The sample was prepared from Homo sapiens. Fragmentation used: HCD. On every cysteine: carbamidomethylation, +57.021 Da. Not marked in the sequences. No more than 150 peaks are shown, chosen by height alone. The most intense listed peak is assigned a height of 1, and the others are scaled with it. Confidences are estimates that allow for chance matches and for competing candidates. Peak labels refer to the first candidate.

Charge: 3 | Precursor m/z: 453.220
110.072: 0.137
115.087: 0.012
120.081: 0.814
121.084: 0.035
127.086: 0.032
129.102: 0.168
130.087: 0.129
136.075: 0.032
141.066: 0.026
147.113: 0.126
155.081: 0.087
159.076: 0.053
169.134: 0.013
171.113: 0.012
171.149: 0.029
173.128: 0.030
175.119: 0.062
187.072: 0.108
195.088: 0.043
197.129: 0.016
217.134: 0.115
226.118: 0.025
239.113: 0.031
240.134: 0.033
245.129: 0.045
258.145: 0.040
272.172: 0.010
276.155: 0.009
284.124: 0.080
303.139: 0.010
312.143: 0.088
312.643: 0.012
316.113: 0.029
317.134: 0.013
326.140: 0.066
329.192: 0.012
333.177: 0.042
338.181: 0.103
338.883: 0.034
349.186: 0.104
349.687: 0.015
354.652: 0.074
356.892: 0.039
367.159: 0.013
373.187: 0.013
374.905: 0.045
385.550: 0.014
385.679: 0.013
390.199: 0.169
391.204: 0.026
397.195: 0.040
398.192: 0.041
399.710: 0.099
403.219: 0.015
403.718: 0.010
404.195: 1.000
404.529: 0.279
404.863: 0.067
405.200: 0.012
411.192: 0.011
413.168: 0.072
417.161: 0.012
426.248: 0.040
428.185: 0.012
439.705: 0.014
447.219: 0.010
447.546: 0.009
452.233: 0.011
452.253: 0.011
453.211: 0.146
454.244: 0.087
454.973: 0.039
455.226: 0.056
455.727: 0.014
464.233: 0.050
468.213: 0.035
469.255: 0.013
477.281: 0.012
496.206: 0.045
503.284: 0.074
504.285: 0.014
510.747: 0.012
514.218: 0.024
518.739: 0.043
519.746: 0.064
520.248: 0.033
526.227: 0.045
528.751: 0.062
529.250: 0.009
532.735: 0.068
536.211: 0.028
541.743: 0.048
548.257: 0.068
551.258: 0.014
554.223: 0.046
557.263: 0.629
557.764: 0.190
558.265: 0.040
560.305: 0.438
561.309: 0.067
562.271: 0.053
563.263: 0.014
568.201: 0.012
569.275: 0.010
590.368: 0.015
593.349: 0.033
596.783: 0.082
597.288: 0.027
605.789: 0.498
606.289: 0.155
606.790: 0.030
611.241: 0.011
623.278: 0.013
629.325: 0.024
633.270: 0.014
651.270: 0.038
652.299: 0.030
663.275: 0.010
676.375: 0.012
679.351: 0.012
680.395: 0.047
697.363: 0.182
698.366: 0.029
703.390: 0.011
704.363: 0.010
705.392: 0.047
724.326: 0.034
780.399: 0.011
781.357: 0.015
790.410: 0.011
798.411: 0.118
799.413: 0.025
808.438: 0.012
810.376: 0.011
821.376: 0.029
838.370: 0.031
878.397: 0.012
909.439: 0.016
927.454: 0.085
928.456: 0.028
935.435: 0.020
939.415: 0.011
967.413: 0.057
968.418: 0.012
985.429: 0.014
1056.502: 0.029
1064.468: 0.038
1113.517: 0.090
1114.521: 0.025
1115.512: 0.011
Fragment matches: 404.20 is y12+++, 120.08 is immonium F, 557.26 is y11++, 605.79 is y12++, 560.31 is y6+, 404.53 is y12+++ M+1, 557.76 is y11++ M+1, 697.36 is y7+, 390.20 is y4+, 129.10 is y1-H2O+, 606.29 is y12++ M+1, 110.07 is immonium H, 130.09 is y1-NH3+, 147.11 is y1+, 798.41 is y8+, 217.13 is a2+, 187.07 is int. GE, 349.19 is y7++, 399.71 is y8++, 1113.52 is y11+, 155.08 is int. PG, 927.45 is y9+, 596.78 is y12-H2O++, 284.12 is int. PGE, 503.28 is y5+, 413.17 is int. PGEE, 548.26 is y11-H2O++, 404.86 is y12+++ M+2, 561.31 is y6+ M+1, 519.75 is y10-H2O++, 528.75 is y10++, 455.23 is y9-H2O++, 159.08 is int. GE-CO, 464.23 is y9++, 245.13 is b2+, 195.09 is int. HG, 333.18 is y3+, 558.27 is y11++ M+2, 258.15 is y2-H2O+, 651.27 is int. PGEETH, 121.08 is immonium F M+1, 520.25 is y10-H2O++ M+1, 127.09 is int. PG-CO, 239.11 is int. TH, 606.79 is y12++ M+2, 1056.50 is y10+, 316.11 is int. GEE, 698.37 is y7+ M+1, 928.46 is y9+ M+1, 597.29 is y12-H2O++ M+1, 391.20 is y4+ M+1, 1114.52 is y11+ M+1, 799.41 is y8+ M+1, 514.22 is int. PGEET, 909.44 is y9-H2O+, 349.69 is y7++ M+1, 504.29 is y5+ M+1, 455.73 is y9-H2O++ M+1, 679.35 is y7-H2O+, 171.11 is int. GL, 417.16 is int. GEET, 428.19 is b8++, 405.20 is y12+++ M+3, 780.40 is y8-H2O+, 447.22 is prec-H2O+++, 276.16 is y2+, 529.25 is y10++ M+1, 447.55 is prec-NH3+++
Peptide call: FPGEETHGLGGEK
Estimated probability: 0.99
Monoisotopic mass: 1356.6310 Da
Backbone bonds with an ion: 12 of 12
Protein: Testis-specific Y-encoded-like protein 6 (TSPYL6, Q8N831)
Residues: 115-127
Species: Homo sapiens
Precursor neutral mass: 1356.638 Da